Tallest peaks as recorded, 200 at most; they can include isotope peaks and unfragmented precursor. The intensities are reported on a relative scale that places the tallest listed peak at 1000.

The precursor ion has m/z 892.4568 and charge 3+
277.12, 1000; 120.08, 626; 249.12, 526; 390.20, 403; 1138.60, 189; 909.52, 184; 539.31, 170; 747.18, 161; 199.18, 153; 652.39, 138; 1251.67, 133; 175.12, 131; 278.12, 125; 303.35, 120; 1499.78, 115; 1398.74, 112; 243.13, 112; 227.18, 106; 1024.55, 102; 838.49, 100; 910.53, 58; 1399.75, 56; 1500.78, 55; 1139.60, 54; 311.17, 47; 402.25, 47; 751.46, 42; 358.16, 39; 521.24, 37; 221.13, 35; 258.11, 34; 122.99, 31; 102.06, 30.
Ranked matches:
1. FELLEDMANLTFLNDASVLHNLR, very strong, 99%
Modifications: none
Molecular formula: C119H187N31O37S
Monoisotopic mass: 2674.3425 Da
Precursor error: +2.3 ppm
Backbone bonds with an ion: 14 of 22
Observed mass: 2674.349 Da
Residues the ladder does not order: F1-E2, L4-L10, N21-L22
Annotated peaks:
y1: 175.12
y3: 402.25
y4: 539.31
y5: 652.39
y6: 751.46
y7: 838.49
y8: 909.52
y9: 1024.55
y10: 1138.60
y11: 1251.67
y12: 1398.74
y13: 1499.78
b2: 277.12
b3: 390.20
a2: 249.12
int. LL-CO: 199.18
int. LL: 227.18
int. EL: 243.13
int. LED: 358.16
imm. E: 102.06
imm. F: 120.08
b2 13C: 278.12
y8 13C: 910.53
y10 13C: 1139.60
y12 13C: 1399.75
y13 13C: 1500.78

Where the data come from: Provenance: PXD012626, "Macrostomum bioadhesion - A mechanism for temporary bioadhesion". The sample derives from Macrostomum lignano. Protein cleavage by trypsin. Spectra were acquired by HCD fragmentation; the instrument was Q Exactive.